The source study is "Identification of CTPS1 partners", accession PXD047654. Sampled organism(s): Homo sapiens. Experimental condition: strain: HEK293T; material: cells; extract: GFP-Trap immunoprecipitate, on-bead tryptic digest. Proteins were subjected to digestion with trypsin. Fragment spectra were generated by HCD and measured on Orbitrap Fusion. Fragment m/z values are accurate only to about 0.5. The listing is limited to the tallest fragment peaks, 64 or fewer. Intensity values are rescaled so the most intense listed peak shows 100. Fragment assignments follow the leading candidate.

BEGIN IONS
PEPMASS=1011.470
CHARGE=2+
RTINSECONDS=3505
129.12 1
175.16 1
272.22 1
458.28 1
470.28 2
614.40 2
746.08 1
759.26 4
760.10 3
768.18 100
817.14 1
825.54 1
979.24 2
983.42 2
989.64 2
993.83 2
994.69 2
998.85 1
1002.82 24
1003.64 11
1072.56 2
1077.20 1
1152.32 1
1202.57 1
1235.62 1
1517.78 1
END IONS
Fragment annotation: 175.16 y_1; 272.22 y_2; 458.28 y_3; 614.40 y_4; 768.18 y_13^2+; 470.28 b_4-H2O; 1002.82 prec-H2O^2+
Call: QMLDPANYGTGMERWPR (highly likely)
Modified residues: none | Chemical formula: C87H132N26O26S2 | Matched intensity: 76% | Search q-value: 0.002 | Source protein: Proliferation marker protein Ki-67 (MKI67, P46013) | Residues: 2048-2064 | Organism: Homo sapiens | Order not shown by the fragments: Q1-D4, P5-E13